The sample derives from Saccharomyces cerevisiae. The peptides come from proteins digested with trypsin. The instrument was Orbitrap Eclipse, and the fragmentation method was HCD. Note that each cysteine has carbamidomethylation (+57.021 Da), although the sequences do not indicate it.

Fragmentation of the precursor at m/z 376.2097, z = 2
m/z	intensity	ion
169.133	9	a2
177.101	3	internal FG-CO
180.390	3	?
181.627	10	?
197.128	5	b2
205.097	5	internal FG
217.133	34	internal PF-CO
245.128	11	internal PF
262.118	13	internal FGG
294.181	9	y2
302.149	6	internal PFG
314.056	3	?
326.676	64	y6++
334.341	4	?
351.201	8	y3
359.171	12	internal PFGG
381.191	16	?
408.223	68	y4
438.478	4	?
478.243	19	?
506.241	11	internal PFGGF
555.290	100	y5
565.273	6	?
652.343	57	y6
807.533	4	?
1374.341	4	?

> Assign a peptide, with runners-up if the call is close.
VPFGGFK [99%]